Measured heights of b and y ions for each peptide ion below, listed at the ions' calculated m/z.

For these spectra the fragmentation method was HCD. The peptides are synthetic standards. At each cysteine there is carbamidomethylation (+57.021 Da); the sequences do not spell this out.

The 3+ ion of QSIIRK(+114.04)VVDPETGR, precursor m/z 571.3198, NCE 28
175.119	2	y1
216.098	5	b2
280.145	25	y5++
329.182	2	b3
333.188	8	y3
337.659	4	y6++
387.193	1	y7++
470.290	4	b7++
519.825	2	b8++
559.283	100	y5
577.338	3	b9++
598.367	3	b5
635.847	10	y10++
674.310	33	y6
692.389	15	y11++
748.931	19	y12++
773.379	28	y7
792.447	14	y13++
872.447	3	y8
939.573	2	b7
1038.642	1	b8
1153.669	2	b9

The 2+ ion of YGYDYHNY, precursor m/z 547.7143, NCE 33
182.081	15	y1
221.092	61	b2
296.124	15	y2
384.155	4	b3
400.156	2	b6++
433.183	100	y3
437.672	3	y6++
457.177	2	b7++
499.182	10	b4
596.246	47	y4
711.273	49	y5
799.305	4	b6
874.337	31	y6
913.348	7	b7
931.358	89	y7

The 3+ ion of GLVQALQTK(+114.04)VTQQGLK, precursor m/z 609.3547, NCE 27
147.113	16	y1
171.113	89	b2
260.197	4	y2
270.181	26	b3
317.218	15	y3
337.695	3	y6++
398.240	6	b4
445.277	16	y4
469.277	10	b5
508.298	17	y8++
527.306	5	b9++
558.822	41	y9++
573.336	16	y5
582.361	11	b6
622.852	17	y10++
627.364	3	b11++
674.383	84	y6
679.394	39	y11++
710.420	4	b7
714.912	100	y12++
755.423	30	b13++
773.452	69	y7
778.941	84	y13++
811.467	14	b8
1015.589	19	y8
1053.605	4	b9
1116.637	30	y9
1244.696	13	y10
1357.780	5	y11
1428.817	4	y12

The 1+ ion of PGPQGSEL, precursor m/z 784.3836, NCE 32
155.081	21	b2
252.134	5	b3
380.193	60	b4
437.214	15	b5
524.246	20	b6
533.257	8	y5
630.309	100	y6
653.289	31	b7
687.331	33	y7